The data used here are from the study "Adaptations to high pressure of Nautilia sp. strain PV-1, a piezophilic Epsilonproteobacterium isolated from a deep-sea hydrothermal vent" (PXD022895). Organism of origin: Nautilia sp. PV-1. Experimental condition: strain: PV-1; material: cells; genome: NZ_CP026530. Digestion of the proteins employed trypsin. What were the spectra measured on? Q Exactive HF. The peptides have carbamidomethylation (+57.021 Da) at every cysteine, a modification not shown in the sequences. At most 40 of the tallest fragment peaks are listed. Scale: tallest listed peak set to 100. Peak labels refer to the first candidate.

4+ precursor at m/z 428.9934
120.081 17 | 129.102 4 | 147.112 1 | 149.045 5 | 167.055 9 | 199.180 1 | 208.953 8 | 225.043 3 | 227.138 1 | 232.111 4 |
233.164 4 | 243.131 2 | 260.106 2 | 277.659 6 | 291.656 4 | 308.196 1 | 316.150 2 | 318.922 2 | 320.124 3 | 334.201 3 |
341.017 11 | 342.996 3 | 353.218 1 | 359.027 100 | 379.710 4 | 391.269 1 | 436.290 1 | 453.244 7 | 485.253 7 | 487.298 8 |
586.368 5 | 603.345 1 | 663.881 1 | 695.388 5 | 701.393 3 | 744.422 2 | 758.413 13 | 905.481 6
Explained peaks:
y1: 147.11
y4: 487.30
y5: 586.37
y6: 701.39
y7: 758.41
y7^2: 379.71
y8: 905.48
y8^2: 453.24
b2: 260.11
b4: 485.25
b4^2: 243.13
b5^2: 291.66
b6: 695.39
y1-H2O: 129.10
y2-NH3: 227.14
a2: 232.11
internal PPL: 308.20
internal FGD: 320.12
internal KPPL: 436.29
imm F: 120.08
Candidate: CVKPPLIFGDVSRPK
Confidence in the match: 0.99
PTMs: only the fixed ones
Elemental formula: C78H129N21O20S
Precursor error: +0.1 ppm
Cleavages seen: 10 of 14
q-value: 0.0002
Precursor neutral mass: 1711.944 Da